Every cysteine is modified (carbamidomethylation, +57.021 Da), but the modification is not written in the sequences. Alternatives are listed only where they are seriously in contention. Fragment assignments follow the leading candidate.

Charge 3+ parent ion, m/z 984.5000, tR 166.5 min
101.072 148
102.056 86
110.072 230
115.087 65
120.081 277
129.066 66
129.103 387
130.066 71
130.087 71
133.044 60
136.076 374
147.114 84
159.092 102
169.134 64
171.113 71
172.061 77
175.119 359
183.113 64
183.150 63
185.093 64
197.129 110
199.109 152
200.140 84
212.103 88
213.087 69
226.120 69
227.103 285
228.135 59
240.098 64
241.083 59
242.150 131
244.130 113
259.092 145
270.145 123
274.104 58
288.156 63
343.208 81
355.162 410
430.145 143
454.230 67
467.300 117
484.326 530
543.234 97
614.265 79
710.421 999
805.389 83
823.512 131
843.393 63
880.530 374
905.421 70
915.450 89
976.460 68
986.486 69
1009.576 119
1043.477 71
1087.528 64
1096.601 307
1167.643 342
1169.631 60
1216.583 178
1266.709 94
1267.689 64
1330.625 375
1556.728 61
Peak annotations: y1 at 175.12, y4 at 484.33, y6 at 710.42, y7 at 823.51, y8 at 880.53, y9 at 1009.58, y10 at 1096.60, y11 at 1167.64, y12 at 1266.71, b3 at 288.16, b9 at 915.45, b10 at 986.49, b11 at 1087.53, b12 at 1216.58, b13 at 1330.63, b15 at 1556.73, y4-NH3 at 467.30, b3-H2O at 270.15, int(PV-CO) at 169.13, int(VA) at 171.11, int(PV) at 197.13, int(PE-CO) at 199.11, int(QV-CO) at 200.14, int(NP) at 212.10, int(PE) at 227.10, int(QV) at 228.14, int(EE-H2O) at 241.08, int(EE) at 259.09, int(SEG) at 274.10, int(PEQ) at 355.16, int(PEQV) at 454.23, imm. Q at 101.07, imm. E at 102.06
Best hit: SSLAEEAARATENPEQVASEGLPEPVLR as its M+1 isotope
Assignment confidence: 90%
Formula: C124H204N36O47
Calculated mass: 2949.4680 Da
Bonds covered: 16 of 27
Organism: Homo sapiens
Neutral mass: 2950.478 Da (M+1 peak)

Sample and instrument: Taxon: Homo sapiens. Sample details: material: peripheral blood mononuclear cells; treatment: untreated control; extract: nuclear proteins; method: Q Exactive LC-MS/MS. Fragmentation technique: HCD.